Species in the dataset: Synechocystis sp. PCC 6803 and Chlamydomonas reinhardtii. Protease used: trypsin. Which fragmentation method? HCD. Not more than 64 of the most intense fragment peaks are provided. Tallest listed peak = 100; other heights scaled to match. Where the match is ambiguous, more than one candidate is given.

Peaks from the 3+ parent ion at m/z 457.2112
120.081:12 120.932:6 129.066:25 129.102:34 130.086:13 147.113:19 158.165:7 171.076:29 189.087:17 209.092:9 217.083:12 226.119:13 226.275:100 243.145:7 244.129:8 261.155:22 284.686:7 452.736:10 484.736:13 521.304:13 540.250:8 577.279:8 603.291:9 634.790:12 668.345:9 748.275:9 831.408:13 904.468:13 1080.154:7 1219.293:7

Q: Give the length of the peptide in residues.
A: Its length is 11 residues.

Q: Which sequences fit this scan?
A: TDGQHYM(+15.99)FLNK
Certainty: 99%
Close rivals: -

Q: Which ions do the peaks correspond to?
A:
129.102 → y1-H2O+
261.155 → y2+
147.113 → y1+
189.087 → a2+
831.408 → y6+
521.304 → y4+
484.736 → y7++
130.086 → y1-NH3+
904.468 → y7-CH4SO+
217.083 → b2+
120.081 → immonium F
634.790 → y10++
452.736 → y7-CH4SO++
668.345 → y5+
577.279 → y9++
244.129 → y2-NH3+
540.250 → y8-NH3++
243.145 → y2-H2O+

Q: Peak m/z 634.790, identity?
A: Identity of m/z 634.790: y10++ - the last 10 residues (DGQHYMFLNK), charge 2+.

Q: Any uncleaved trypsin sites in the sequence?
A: Zero missed sites.

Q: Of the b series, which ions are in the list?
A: b2.

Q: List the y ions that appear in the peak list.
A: y1, y2, y4, y5, y6, y7, y9 and y10.